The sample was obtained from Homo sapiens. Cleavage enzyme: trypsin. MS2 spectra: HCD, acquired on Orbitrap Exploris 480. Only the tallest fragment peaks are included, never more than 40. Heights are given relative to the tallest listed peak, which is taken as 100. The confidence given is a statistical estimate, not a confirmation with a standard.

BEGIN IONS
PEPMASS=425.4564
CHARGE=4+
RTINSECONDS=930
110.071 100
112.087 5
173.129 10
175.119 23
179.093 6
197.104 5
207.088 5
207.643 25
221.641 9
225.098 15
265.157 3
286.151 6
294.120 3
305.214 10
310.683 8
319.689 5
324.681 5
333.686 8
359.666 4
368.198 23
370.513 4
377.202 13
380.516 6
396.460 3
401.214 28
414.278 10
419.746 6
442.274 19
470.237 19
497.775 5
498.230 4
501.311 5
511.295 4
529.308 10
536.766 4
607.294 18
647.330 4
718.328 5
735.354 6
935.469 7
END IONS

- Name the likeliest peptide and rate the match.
  [TMTpro]-HSHSIQHS[Phospho]PER (99%)

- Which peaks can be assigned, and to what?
  Imm-H = 110.071 | Imm-R-NH3 = 112.087 | y1 = 175.119 | internal SH-CO = 197.104 | internal SH-H2O = 207.088 | b1 2+ = 221.641 | internal SH = 225.098 | b2 2+ = 265.157 | y2-H2O = 286.151 | whole tag = 305.214 | b3-H2O 2+ = 324.681 | b3 2+ = 333.686 | b4-H2O 2+ = 368.198 | b4 2+ = 377.202 | y3 = 401.214 | a1 = 414.278 | b1 = 442.274 | y4-H3PO4 = 470.237 | b6 2+ = 497.775 | a2 = 501.311 | b2-H2O = 511.295 | b2 = 529.308 | y9-H3PO4 2+ = 536.766 | y5-H3PO4 = 607.294 | y6-H3PO4 = 735.354 | y8-H3PO4 = 935.469

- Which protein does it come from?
  Bcl-2-associated transcription factor 1 (BCLAF1, Q9NYF8), residues 261 to 271.

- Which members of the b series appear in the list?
  b1, b2, b3, b4 and b6.

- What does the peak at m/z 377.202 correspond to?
  m/z 377.202 corresponds to b4 2+, i.e. the first 4 residues (HSHS), charge 2+.

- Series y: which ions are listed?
  y1 and y3.